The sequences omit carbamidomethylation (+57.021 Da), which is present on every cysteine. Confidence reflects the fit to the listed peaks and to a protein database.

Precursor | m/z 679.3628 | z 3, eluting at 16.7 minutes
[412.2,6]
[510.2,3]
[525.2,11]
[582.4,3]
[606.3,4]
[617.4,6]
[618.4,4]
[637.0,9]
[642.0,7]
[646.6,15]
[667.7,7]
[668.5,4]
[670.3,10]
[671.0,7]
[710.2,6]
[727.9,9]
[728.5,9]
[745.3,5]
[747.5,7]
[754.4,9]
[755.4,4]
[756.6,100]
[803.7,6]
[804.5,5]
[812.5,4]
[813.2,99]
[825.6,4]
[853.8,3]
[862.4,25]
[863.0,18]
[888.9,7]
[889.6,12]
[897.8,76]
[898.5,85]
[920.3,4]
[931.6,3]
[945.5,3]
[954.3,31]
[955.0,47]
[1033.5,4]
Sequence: KIAVIGYGSQGHAHSQNLR (secure)
Mods: none; Precursor mass error: -2.2 ppm; Share of listed intensity explained: 65%; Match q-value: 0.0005; Taxon: Trichococcus patagoniensis; Order not shown by the fragments: G8-S9, G11-H12, S15-L18
Interpreted peaks:
412.2,b4
510.2,y9 2+
525.2,b5
582.4,b6
606.3,b12 2+
617.4,y5
637.0,y18 3+
642.0,b13 2+
646.6,y12 2+
727.9,y13 2+
745.3,b7
754.4,y6
755.4,y6 iso1
756.6,y14 2+
813.2,y15 2+
825.6,y7
862.4,y16 2+
889.6,b9
897.8,y17 2+
931.6,b18 2+
954.3,y18 2+

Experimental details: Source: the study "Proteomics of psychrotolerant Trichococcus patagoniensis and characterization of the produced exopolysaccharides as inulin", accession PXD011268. This one is from Trichococcus patagoniensis. Conditions of this sample: strain: DSM 18806T; material: cells; treatment: growth at 30 °C; extract: French press lysate, in-gel tryptic digest; fraction: gel slice b. Protein cleavage by trypsin. MS2 spectra: CID, acquired on LTQ Orbitrap. Expect fragment mass errors of up to 0.5 m/z.